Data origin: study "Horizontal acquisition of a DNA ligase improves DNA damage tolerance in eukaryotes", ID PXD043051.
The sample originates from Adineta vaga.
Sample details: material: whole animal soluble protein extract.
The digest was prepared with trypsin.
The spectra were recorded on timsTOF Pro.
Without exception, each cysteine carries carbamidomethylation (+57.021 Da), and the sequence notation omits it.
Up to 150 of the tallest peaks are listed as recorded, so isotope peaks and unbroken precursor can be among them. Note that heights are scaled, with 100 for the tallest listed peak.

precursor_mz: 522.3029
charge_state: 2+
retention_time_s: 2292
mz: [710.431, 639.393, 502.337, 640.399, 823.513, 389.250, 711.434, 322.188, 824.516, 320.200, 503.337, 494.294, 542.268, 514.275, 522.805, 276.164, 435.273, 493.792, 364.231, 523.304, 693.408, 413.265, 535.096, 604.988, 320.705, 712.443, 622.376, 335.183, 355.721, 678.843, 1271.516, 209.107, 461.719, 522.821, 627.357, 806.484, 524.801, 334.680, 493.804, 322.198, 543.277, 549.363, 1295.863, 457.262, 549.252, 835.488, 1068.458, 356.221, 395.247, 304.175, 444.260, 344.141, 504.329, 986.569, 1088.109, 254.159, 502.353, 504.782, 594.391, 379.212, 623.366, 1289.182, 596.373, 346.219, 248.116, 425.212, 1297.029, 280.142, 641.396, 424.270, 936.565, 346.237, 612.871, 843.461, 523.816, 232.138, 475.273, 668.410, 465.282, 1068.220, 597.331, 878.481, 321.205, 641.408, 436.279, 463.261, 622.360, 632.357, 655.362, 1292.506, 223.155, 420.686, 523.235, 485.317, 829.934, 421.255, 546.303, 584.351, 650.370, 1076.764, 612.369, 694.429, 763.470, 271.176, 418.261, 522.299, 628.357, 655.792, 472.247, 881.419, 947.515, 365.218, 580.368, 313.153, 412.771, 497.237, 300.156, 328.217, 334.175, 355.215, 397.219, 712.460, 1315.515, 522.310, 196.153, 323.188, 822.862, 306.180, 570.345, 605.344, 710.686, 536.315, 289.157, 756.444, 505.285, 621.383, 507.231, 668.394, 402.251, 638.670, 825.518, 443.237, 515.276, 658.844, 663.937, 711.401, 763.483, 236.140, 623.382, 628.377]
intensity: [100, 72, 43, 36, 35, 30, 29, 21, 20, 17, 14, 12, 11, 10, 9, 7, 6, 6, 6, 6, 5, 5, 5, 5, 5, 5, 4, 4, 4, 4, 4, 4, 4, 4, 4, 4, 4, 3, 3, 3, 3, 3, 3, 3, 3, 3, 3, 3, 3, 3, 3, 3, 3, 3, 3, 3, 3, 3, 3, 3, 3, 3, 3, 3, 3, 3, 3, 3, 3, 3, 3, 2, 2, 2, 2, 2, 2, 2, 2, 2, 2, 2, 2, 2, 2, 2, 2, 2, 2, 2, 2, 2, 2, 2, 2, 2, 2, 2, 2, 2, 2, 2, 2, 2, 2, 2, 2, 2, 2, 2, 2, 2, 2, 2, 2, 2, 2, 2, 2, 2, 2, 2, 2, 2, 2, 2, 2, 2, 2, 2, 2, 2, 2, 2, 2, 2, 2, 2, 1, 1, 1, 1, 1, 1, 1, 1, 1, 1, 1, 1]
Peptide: GYLAHLLTR (99%)
Elemental formula: C48H78N14O12
Calculated mass: 1042.5924 Da
Intensity explained: 65%
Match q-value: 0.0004
Measured neutral mass: 1042.591 Da
Marked peaks:
m/z 710.43: y6
m/z 639.39: y5
m/z 502.34: y4
m/z 640.40: y5 iso1
m/z 823.51: y7
m/z 389.25: y3
m/z 711.43: y6 iso1
m/z 322.19: internal-LAH
m/z 824.52: y7 iso1
m/z 320.20: y5²⁺
m/z 503.34: y4 iso1
m/z 542.27: b5
m/z 514.28: a5
m/z 276.16: y2
m/z 435.27: internal-LAHL
m/z 493.79: y8²⁺
m/z 364.23: internal-HLL
m/z 693.41: y6-NH3
m/z 320.71: y5²⁺ iso1
m/z 712.44: y6 iso2
m/z 355.72: y6²⁺
m/z 627.36: a6
m/z 806.48: y7-NH3
m/z 543.28: b5 iso1
m/z 356.22: y6²⁺ iso1
m/z 986.57: y8
m/z 641.40: y5 iso2
m/z 465.28: internal-HLLT
m/z 321.21: y5²⁺ iso2
m/z 436.28: internal-LAHL iso1
m/z 622.36: y5-NH3
m/z 655.36: b6
m/z 485.32: y4-NH3
m/z 522.30: prec²⁺
m/z 628.36: a6 iso1
m/z 334.18: b3
m/z 306.18: a3
m/z 621.38: y5-H2O
m/z 825.52: y7 iso2
m/z 515.28: a5 iso1